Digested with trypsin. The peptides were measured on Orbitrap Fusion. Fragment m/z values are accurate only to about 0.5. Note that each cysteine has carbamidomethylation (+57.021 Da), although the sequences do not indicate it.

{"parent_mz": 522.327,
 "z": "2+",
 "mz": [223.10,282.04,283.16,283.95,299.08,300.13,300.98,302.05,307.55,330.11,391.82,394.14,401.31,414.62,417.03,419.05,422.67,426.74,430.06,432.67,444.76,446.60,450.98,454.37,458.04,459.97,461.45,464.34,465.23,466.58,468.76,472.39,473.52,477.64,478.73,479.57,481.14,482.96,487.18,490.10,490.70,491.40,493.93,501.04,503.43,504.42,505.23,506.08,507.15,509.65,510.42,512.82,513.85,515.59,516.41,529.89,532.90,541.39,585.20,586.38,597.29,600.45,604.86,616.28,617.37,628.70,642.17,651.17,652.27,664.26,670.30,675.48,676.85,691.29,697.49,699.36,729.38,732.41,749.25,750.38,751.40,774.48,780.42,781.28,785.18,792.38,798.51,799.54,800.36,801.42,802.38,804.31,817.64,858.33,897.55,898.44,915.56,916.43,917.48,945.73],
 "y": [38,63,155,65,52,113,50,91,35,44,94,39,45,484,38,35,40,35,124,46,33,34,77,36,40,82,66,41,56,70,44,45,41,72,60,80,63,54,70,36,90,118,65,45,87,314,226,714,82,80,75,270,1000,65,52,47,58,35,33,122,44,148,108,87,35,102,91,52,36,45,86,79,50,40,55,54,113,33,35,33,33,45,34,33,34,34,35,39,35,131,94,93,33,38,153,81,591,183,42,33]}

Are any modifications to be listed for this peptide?
The answer is no.

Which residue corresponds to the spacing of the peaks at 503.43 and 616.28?
Taking the difference yields 112.85, in agreement with leucine or isoleucine (L/I), residue mass 113.08.

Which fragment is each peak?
[(430.06, "y8++"), (503.43, "y5"), (541.39, "b5"), (616.28, "y6"), (617.37, "y6 M+1"), (642.17, "b6"), (699.36, "b7"), (729.38, "y7"), (780.42, "b8-H2O"), (798.51, "b8"), (897.55, "b9"), (898.44, "b9 M+1"), (915.56, "y9"), (916.43, "y9 M+1")]

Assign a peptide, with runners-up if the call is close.
* KGEIITGVVK (99%)

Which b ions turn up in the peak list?
b5, b6, b7, b8 and b9.

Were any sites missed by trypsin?
Missed sites: 1, after K1.